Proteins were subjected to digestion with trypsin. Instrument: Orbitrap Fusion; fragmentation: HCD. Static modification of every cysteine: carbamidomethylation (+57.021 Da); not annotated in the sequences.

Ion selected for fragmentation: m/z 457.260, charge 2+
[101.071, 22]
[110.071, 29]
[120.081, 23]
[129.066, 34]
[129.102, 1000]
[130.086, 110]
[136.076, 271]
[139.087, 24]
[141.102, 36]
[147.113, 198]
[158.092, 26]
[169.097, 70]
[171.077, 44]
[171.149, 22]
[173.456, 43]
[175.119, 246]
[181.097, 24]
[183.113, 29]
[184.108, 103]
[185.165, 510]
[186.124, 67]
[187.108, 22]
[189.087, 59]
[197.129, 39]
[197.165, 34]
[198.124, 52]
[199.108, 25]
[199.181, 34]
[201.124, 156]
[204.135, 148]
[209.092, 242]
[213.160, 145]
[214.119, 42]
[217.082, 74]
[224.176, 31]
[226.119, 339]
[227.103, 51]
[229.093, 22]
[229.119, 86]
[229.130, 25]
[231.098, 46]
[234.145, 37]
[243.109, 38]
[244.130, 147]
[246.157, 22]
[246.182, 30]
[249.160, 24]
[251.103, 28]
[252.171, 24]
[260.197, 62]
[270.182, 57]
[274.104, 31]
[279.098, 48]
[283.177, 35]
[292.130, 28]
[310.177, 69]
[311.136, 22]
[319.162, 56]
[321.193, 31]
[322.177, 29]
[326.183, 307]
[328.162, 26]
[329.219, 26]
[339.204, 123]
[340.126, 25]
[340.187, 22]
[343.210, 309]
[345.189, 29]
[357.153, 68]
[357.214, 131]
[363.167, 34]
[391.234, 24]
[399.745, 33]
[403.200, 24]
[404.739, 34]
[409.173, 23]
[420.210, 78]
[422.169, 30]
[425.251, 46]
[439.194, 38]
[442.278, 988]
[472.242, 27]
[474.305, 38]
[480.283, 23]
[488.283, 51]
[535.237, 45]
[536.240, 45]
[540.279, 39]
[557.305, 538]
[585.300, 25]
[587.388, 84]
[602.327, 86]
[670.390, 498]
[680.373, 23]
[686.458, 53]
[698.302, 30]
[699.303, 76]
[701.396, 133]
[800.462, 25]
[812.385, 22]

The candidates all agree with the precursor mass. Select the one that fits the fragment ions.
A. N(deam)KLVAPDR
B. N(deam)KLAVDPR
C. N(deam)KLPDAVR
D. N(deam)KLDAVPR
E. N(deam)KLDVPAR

E, which is N(deam)KLDVPAR.

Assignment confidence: confident
Labelled peaks: y4 (442.278), y5 (557.305), y6 (670.390), b2-18 (226.119), y3 (343.210), y3-17 (326.183), y1 (175.119), int(LD-28) (201.124), b2 (244.130), b3 (357.214), b3-18 (339.204), int(LD) (229.119), int(PA) (169.097), b2-17 (227.103), y4-17 (425.251), y5-17 (540.279), int(VP) (197.129), int(PA-28) (141.102), y7^2 (399.745), b4 (472.242), a3 (329.219), y1-17 (158.092), y2-17 (229.130), y7-17^2 (391.234), b3-17 (340.187), y2 (246.157)